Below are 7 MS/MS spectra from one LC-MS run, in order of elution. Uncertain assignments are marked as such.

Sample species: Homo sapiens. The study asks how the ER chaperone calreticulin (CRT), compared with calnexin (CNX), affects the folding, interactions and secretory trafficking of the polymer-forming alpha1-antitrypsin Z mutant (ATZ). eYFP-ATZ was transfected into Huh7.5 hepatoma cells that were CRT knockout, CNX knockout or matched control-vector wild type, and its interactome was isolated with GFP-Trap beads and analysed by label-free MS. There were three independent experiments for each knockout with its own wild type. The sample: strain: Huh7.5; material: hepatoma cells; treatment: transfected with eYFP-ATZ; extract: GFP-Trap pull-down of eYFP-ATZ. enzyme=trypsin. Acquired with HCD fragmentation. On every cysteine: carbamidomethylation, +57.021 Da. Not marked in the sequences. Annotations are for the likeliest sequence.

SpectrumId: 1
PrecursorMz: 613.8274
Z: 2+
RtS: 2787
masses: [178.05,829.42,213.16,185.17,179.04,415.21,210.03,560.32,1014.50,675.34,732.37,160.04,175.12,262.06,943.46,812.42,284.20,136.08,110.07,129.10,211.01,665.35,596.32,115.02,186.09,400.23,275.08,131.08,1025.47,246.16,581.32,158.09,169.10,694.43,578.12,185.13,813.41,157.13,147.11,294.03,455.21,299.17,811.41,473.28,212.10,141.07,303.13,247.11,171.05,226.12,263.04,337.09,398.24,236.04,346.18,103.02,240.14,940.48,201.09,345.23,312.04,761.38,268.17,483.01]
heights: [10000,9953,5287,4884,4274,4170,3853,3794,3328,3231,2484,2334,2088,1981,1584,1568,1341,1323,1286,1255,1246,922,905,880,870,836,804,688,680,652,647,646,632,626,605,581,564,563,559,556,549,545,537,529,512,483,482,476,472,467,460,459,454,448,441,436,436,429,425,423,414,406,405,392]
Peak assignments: no ion series assigned
Best candidate: no peptide assigned

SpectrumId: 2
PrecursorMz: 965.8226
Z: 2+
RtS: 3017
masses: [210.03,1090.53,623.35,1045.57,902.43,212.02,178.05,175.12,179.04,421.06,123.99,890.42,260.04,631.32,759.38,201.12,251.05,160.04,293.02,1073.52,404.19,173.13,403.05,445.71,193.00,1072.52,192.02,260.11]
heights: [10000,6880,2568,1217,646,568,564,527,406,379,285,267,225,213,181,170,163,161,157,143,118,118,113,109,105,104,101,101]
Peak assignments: no ion series assigned
Best candidate: unassigned

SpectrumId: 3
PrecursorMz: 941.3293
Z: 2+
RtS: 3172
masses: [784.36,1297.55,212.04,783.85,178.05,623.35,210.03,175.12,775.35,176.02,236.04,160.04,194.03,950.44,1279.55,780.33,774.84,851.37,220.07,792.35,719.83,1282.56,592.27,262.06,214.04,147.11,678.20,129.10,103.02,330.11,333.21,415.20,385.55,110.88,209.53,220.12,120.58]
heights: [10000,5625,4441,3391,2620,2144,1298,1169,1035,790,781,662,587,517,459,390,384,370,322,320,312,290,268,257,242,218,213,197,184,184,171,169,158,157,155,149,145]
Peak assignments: no ion series assigned
Best candidate: no confident match

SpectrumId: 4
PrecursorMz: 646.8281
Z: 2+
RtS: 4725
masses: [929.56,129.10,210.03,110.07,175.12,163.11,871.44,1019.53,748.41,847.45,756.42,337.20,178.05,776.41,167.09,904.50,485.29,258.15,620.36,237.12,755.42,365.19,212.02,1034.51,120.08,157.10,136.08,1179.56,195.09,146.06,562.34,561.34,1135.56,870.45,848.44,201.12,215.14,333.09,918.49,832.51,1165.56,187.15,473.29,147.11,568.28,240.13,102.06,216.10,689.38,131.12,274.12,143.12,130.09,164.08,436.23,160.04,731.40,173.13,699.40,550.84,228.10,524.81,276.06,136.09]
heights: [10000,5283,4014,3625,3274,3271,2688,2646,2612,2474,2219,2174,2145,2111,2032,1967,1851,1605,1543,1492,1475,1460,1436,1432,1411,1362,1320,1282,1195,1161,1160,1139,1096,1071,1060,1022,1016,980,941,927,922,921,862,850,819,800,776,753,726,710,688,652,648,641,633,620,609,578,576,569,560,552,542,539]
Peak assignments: 120.08 is imm F, 175.12 is y1, 274.12 is b2, 473.29 is y5, 620.36 is y6, 748.41 is y7, 904.50 is y9, 1019.53 is y10, 1179.56 is y11
Best candidate: ICDGVQFGAGIR, 90%
PTMs: only the fixed ones; Explained intensity: 16%; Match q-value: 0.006

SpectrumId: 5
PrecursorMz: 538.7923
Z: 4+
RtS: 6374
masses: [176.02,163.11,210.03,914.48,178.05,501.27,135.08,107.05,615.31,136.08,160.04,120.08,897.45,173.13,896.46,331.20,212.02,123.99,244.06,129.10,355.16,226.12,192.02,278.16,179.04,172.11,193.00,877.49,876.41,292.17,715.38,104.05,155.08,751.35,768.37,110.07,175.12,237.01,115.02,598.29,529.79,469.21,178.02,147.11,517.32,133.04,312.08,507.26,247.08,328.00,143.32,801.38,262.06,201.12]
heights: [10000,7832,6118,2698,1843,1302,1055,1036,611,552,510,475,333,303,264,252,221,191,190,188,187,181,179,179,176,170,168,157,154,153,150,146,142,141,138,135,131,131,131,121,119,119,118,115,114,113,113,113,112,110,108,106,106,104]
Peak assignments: no ion series assigned
Best candidate: none found

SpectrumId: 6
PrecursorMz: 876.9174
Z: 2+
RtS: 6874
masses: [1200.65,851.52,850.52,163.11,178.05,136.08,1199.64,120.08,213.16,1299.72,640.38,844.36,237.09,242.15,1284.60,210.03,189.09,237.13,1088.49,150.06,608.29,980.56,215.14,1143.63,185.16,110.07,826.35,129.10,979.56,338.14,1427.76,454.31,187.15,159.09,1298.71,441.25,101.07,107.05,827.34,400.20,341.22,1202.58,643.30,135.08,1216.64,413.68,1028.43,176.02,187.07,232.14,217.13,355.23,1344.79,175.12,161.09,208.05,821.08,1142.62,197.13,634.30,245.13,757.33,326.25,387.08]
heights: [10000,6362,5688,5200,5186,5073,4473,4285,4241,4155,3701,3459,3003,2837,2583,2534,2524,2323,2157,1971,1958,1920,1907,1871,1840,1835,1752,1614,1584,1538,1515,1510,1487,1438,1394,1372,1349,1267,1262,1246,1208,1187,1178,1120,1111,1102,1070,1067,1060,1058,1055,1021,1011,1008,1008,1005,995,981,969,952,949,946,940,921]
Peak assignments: no ion series assigned
Best candidate: not identified
Several fragments fit a peptide of similar m/z: VLIQVGYEPLPPTIGR [z=2] - 175.12 is y1, 213.16 is b2, 232.14 is y2, 326.25 is b3, 454.31 is b4, 640.38 is y6, 850.52 is y8, 979.56 is y9, 1142.62 is y10, 1199.64 is y11, 1298.71 is y12

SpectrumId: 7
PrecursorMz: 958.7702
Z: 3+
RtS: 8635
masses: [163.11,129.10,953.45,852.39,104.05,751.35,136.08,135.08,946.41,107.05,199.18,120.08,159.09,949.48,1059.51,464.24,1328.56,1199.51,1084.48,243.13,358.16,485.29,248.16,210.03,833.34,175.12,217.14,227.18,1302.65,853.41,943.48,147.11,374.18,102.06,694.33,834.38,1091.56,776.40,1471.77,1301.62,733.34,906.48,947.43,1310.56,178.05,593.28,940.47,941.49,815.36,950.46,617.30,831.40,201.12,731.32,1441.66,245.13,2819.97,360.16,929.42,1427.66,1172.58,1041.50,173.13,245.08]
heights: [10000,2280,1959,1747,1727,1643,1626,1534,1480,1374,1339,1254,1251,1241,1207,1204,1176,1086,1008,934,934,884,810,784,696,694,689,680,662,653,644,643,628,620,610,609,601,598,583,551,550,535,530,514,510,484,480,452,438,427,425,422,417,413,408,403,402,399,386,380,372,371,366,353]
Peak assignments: no ion series assigned
Best candidate: unidentified